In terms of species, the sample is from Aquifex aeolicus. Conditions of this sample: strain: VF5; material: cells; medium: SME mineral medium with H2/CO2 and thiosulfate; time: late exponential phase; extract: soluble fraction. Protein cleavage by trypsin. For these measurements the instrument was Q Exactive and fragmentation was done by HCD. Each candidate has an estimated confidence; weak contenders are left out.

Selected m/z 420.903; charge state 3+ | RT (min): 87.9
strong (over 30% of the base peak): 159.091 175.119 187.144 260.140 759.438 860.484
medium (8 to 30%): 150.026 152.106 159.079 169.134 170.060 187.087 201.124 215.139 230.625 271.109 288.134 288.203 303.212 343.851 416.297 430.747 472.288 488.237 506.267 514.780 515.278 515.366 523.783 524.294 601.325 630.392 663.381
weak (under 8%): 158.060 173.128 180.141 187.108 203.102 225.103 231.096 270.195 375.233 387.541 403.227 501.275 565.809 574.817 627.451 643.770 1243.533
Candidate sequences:
1. LTWTEDVLKR - almost certain
Modified residues: none
Molecular formula: C57H93N15O17
Bond coverage: 8 of 9
Protein match: Transketolase (tkt, O67642)
Precursor neutral mass: 1259.687 Da
Stretches of unproven order: L1-T2
Peak labels:
159.09  immonium W
175.12  y1
187.14  a2
203.10  TE-CO internal
215.14  b2
231.10  TE internal
260.14  TW-CO internal
288.13  TW internal
303.21  y2
416.30  y3
430.75  y7++
514.78  y8-H2O++
515.37  y4
523.78  y8++
630.39  y5
759.44  y6
860.48  y7